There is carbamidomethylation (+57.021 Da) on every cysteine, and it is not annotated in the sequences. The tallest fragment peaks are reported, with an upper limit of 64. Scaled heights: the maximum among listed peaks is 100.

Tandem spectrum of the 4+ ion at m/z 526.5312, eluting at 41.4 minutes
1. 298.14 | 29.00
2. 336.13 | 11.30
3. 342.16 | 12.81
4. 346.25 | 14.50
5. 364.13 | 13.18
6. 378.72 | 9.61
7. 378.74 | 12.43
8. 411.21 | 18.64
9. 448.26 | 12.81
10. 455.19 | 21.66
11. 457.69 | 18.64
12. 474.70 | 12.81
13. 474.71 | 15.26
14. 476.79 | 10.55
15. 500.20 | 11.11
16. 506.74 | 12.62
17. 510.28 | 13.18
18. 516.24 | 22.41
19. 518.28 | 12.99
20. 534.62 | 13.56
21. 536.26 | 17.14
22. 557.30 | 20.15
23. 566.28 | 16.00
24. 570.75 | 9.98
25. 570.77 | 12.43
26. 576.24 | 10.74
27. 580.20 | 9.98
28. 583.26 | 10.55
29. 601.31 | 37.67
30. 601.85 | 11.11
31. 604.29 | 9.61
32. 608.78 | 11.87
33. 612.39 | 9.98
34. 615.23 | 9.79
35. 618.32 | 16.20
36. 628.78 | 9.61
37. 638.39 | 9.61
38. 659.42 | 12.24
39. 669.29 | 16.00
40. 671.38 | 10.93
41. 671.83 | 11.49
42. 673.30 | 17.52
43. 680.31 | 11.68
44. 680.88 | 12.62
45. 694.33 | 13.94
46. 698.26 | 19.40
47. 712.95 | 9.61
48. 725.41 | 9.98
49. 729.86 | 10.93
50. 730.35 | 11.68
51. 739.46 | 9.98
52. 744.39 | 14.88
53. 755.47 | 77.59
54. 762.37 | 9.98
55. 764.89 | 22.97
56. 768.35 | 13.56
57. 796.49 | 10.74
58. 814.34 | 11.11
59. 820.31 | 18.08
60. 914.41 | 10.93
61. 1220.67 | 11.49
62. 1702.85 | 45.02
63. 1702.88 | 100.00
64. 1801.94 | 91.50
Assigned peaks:
476.79  y_9-H2O 2+
534.62  y_14 3+
601.31  y_16 3+
601.85  y_11-H2O 2+
755.47  y_7
1220.67  y_11
1702.88  y_15
1801.94  y_16
Assignment: TTVVTDEHSYSKPELAVVK (fairly confident, 90%)
Modified residues: none | Matched intensity: 31% | Species: Flavobacterium johnsoniae | Neutral mass: 2102.096 Da | Order not shown by the fragments: T1-V3, D6-H8, S9-K12, P13-K19

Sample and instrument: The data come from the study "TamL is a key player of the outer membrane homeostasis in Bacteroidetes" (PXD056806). The biological material was derived from Flavobacterium johnsoniae. Conditions of this sample: medium: CYE medium. enzyme=trypsin. Instrument: timsTOF Pro.